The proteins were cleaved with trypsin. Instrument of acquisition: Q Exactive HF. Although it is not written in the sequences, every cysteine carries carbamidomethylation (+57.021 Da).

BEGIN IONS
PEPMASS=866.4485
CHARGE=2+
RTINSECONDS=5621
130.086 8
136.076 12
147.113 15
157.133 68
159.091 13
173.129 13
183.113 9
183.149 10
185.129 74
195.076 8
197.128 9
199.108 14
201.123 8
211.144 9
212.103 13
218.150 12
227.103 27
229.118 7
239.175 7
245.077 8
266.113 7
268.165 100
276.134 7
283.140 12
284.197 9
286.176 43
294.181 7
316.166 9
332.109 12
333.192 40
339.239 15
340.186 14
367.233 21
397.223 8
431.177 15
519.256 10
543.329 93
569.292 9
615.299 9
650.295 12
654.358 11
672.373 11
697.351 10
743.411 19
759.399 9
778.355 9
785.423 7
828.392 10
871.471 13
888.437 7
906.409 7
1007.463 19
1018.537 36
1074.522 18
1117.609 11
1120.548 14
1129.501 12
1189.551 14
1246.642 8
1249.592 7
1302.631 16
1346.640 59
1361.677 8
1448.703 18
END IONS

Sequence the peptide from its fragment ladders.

The precursor ion at m/z 866.4485 carries charge 2+, so its neutral mass is 1730.882 Da.

Stepping through the y ions from the C-terminus, beginning from water plus a proton (19.018):
y1 147.113: +128.095 = K
y2 333.192: +186.079 = W
y4 543.329: +210.137 = maybe L/I + P; order not shown
y5 672.373: +129.044 = E
y6 743.411: +71.038 = A
y7 871.471: +128.060 = Q
y8 1018.537: +147.066 = F
y9 1117.609: +99.072 = V
y10 1246.642: +129.033 = E
y11 1361.677: +115.035 = D
y12 1448.703: +87.026 = S
What remains between the final y ion and the whole peptide (MH+)? 283.19 = a gap that this step does not resolve

We read the b series from the N-terminus, starting from a proton (1.007):
b2 185.129: +184.122 = maybe A + L/I; order not shown
b3 284.197: +99.068 = V
b ion 615.299: +331.102 = a gap that this step does not resolve

What the steps support is (184.122 Da)VSDEVFQAE(210.137 Da)WK; they leave the rest open.

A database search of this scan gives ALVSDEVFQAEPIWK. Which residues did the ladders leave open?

Gap 184.122 -> AL (184.121)
Gap 210.137 -> PI (210.137)
The peptide's calculated mass is 1730.888 Da.

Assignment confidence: 99%
Annotated peaks: 543.329 -> y4; 185.129 -> b2; 157.133 -> a2; 333.192 -> y2; 1018.537 -> y8; 227.103 -> int EP; 743.411 -> y6; 1448.703 -> y12; 431.177 -> int VSDE; 147.113 -> y1; 340.186 -> int EPI; 199.108 -> int EP-CO; 159.091 -> imm W; 871.471 -> y7; 332.109 -> int SDE; 672.373 -> y5; 1117.609 -> y9; 654.358 -> y5-H2O; 183.149 -> int PI-CO; 211.144 -> int PI; 615.299 -> b6; 316.166 -> y2-NH3; 284.197 -> b3; 1246.642 -> y10; 201.123 -> int EV-CO; 397.223 -> int PIW; 130.086 -> y1-NH3; 245.077 -> int DE; 1361.677 -> y11; 276.134 -> int FQ; 229.118 -> int EV